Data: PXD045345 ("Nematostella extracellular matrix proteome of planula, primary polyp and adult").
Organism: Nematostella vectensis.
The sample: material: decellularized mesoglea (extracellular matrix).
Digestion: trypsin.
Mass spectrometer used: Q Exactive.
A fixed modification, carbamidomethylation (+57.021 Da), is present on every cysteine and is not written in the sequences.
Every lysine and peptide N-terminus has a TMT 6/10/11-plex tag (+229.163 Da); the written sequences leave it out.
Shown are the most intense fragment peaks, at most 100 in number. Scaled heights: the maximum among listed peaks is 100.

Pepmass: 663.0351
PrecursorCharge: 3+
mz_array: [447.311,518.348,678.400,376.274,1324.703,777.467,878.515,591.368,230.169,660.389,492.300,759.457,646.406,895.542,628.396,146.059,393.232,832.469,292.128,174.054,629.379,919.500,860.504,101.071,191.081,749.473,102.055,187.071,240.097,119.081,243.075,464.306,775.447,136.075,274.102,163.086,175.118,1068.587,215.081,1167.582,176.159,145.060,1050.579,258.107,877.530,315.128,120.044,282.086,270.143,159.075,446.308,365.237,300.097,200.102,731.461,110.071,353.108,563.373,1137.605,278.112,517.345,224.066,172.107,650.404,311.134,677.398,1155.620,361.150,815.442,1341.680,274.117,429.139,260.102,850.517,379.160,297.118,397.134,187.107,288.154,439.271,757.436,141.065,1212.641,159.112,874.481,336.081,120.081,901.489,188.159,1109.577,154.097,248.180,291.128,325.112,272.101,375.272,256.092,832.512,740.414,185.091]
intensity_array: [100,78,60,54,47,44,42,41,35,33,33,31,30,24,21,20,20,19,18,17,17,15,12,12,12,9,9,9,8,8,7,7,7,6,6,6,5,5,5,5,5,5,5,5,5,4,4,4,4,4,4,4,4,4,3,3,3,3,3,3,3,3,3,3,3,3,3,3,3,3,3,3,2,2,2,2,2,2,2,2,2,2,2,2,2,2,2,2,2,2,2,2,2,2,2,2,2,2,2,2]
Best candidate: YVVSVTW(+3.99)SGEQAAK (prob. 90%)
Modifications: oxidation to kynurenine on W7
Precursor error: +0.3 ppm
Intensity explained: 79%
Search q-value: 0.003
Annotated peaks: 101.071 -> imm. Q; 102.055 -> imm. E; 136.075 -> imm. Y; 145.060 -> internal SG; 159.075 -> internal GE-CO; 159.112 -> internal VS-CO; 172.107 -> internal QA-CO; 187.071 -> internal GE; 187.107 -> internal VS; 200.102 -> internal QA; 230.169 -> intact tag; 240.097 -> internal EQ-H2O; 256.092 -> internal SGE-H2O; 258.107 -> internal EQ; 260.102 -> internal W(+3.99)S-H2O; 270.143 -> internal SVT-H2O; 274.102 -> internal SGE; 274.117 -> internal TW(+3.99)-H2O; 278.112 -> internal W(+3.99)S; 288.154 -> internal SVT; 292.128 -> internal TW(+3.99); 297.118 -> internal GEQ-H2O; 315.128 -> internal GEQ; 361.150 -> internal TW(+3.99)S-H2O; 365.237 -> a1+; 376.274 -> y1+; 379.160 -> internal TW(+3.99)S; 393.232 -> b1+; 447.311 -> y2+; 464.306 -> a2+; 492.300 -> b2+; 518.348 -> y3+; 563.373 -> a3+; 591.368 -> b3+; 628.396 -> y4-H2O+; 629.379 -> y4-NH3+; 646.406 -> y4+; 650.404 -> a4+; 660.389 -> b4-H2O+; 678.400 -> b4+; 749.473 -> a5+; 757.436 -> y5-H2O+; 759.457 -> b5-H2O+; 775.447 -> y5+; 777.467 -> b5+; 815.442 -> y6-NH3+; 832.469 -> y6+; 850.517 -> a6+; 860.504 -> b6-H2O+; 878.515 -> b6+; 901.489 -> y7-H2O+; 919.500 -> y7+; 1050.579 -> b7-H2O+; 1068.587 -> b7+; 1109.577 -> y8+; 1137.605 -> b8-H2O+; 1155.620 -> b8+; 1212.641 -> b9+; 1341.680 -> b10+